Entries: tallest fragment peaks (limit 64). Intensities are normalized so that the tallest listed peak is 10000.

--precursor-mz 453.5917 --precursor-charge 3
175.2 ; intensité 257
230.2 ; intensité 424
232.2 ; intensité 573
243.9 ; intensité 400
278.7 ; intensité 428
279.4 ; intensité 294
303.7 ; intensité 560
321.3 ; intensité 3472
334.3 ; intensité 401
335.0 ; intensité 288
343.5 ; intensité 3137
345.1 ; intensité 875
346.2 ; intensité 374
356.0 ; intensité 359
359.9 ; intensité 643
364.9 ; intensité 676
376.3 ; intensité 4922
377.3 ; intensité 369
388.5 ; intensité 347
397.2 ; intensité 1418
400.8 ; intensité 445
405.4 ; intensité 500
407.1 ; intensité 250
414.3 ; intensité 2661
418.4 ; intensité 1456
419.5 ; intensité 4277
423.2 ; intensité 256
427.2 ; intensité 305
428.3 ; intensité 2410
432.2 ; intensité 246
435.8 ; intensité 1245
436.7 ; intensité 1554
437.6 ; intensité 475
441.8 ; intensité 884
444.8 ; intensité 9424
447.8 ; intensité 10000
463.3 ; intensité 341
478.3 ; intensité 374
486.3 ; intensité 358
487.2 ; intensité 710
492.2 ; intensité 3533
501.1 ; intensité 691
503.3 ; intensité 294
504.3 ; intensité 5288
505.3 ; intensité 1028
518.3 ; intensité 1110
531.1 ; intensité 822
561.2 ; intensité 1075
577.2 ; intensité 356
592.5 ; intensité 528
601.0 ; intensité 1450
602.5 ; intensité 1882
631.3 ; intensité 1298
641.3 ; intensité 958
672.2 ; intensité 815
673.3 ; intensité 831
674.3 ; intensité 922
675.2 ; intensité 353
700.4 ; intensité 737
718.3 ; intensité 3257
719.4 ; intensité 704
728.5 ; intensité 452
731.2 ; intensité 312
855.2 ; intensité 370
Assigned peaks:
376.3 → y1 +K(+229.16)
504.3 → y2 +Q
641.3 → y3 +H
321.3 → y3++
728.5 → y4 +S
518.3 → b2 +(+229.16)-C(+57.02)Q
631.3 → b3 +L
718.3 → b4 +S
428.3 → b5++ +H
492.2 → b6++ +Q
486.3 → y2-H2O
487.2 → y2-NH3
700.4 → b4-H2O
447.8 → precursor-H2O+++
377.3 → y1 iso1
505.3 → y2 iso1
719.4 → b4 iso1
Proposed peptides:
1. (+229.16)-C(+57.02)QLSHQK(+229.16) (confident)
Mods: a TMT 6/10/11-plex tag on the N-terminus, carbamidomethylation on C1 and a TMT 6/10/11-plex tag on K7
Elemental formula: C52[13C]8H101N15[15N]2O16S
Theoretical neutral mass: 1357.7542 Da
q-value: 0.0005
Neutral mass: 1357.753 Da
Order taken from the database: C1-Q2

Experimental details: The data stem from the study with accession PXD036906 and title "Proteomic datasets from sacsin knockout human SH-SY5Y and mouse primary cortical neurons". Species: Mus musculus. The digest was prepared with trypsin. Fragmentation was done with CID. Fragment masses are of low resolution, good to about 0.5 m/z.